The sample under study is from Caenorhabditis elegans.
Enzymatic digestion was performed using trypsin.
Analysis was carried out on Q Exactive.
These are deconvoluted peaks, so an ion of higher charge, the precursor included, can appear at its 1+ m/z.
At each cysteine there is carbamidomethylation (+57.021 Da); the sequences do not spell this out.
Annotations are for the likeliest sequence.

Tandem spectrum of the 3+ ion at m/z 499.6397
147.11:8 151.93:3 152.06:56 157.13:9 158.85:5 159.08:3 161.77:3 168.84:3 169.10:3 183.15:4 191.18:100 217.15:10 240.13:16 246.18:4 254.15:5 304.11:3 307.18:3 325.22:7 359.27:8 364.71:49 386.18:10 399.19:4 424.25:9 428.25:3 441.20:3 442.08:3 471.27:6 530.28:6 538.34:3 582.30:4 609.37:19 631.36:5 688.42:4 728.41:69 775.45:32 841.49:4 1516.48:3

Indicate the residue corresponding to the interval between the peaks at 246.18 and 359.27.
It works out to 113.09, which fits leucine or isoleucine (L/I) (residue mass 113.08).

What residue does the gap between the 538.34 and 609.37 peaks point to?
The residue matching the gap of 71.03 is alanine (A), residue mass 71.04.

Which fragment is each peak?
147.11  y1
246.18  y2
359.27  y3
688.42  y6
775.45  y7
538.34  b6
609.37  b7
169.10  b2-17

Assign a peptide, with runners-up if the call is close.
1) GKPAAIAISDTILVK (0.99)

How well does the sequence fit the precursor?
The calculated m/z comes out at 499.6397, for an error of -0.1 ppm.